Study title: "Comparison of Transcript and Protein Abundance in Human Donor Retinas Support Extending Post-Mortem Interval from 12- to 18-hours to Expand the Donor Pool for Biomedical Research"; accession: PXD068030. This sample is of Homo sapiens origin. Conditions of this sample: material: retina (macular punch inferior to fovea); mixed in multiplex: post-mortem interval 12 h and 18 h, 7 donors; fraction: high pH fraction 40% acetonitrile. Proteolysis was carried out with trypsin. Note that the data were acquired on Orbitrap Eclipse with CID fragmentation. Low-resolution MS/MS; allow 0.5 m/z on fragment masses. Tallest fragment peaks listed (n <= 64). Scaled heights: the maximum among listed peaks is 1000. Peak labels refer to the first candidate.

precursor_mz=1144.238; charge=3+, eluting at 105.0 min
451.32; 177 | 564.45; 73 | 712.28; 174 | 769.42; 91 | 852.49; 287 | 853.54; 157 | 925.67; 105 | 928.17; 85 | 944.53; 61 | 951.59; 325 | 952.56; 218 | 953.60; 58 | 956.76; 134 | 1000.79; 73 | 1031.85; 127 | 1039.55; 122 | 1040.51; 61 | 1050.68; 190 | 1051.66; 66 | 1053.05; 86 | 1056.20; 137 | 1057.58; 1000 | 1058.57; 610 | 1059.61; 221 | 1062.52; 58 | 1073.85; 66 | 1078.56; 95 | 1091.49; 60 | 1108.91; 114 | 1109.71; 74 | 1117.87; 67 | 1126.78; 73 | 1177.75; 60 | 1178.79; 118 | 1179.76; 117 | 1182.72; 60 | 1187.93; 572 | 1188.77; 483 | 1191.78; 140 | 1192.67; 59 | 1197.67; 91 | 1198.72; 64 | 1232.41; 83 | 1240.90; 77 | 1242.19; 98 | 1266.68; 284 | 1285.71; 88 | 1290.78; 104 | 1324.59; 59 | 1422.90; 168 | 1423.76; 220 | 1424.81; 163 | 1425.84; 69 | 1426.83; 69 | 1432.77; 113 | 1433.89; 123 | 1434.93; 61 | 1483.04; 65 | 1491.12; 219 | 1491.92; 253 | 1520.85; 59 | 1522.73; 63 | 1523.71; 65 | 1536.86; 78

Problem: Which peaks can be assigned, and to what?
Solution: y1 +K[TMTpro] = 451.32 | y2 +L = 564.45 | y4 +C[Carbamidomethyl]Q = 852.49 | y5 +V = 951.59 | y6 +V = 1050.68 | y7 +F = 1197.67 | y9 +PQ = 1422.90 | y10 +N = 1536.86 | y13(2+) +GTC[Carbamidomethyl] = 928.17 | y14(2+) +G = 956.76 | y16(2+) +FS = 1073.85 | y18(2+) +PM = 1187.93 | b5 = 944.53 | b6 +I = 1057.58 | b8 +PM = 1285.71 | b19(2+) = 1240.90 | b23(2+) = 1491.12 | y18-H2O(2+) = 1178.79 | y22-H2O(2+) = 1423.76 | b6-H2O = 1039.55 | b9 or y22(2+) = 1432.77 | y4 M+1 = 853.54 | y5 M+1 = 952.56 | b6-H2O M+1 = 1040.51 | y6 M+1 = 1051.66 | b6 M+1 = 1058.57 | y7 M+1 = 1198.72

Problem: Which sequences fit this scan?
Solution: [TMTpro]-MMFETIPMFSGGTC[Carbamidomethyl]NPQFVVC[Carbamidomethyl]QLK[TMTpro]
Probability correct: 0.99

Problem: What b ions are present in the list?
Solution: b5, b6, b8, b19 and b23.

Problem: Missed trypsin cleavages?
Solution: None present.

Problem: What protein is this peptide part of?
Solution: Phosphatidylinositol 3,4,5-trisphosphate 3-phosphatase and dual-specificity protein phosphatase PTEN (PTEN, P60484), residues 198 to 221.